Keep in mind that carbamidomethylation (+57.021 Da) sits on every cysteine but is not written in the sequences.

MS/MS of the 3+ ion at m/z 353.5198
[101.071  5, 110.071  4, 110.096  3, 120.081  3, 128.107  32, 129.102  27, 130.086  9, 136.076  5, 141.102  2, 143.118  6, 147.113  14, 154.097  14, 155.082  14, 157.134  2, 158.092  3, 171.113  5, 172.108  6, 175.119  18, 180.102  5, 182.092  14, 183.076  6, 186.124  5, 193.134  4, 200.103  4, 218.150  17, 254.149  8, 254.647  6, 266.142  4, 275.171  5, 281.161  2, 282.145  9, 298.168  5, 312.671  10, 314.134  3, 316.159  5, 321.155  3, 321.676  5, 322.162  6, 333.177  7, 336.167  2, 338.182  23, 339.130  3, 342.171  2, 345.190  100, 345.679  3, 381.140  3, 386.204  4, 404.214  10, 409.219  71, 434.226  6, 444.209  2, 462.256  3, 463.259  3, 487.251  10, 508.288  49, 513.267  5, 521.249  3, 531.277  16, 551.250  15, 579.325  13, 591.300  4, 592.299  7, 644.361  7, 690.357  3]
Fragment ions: {"y(1)": 147.113, "y(2)": 218.150, "y(3)": 333.177, "y(4)": 434.226, "y(5)": 531.277, "y(5)^2+": 266.142, "y(6)": 644.361, "y(1)-18": 129.102, "y(1)-17": 130.086, "y(5)-18": 513.267}
Ranking:
1. NDGKLPTDAK, probability 90%
Mods: none; Share of listed intensity explained: 17%; Bond coverage: 6 of 9; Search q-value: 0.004; Taxon: Streptomyces albidoflavus; Measured neutral mass: 1057.538 Da

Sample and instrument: Digestion protease: trypsin. Setup: Orbitrap Exploris 480, HCD.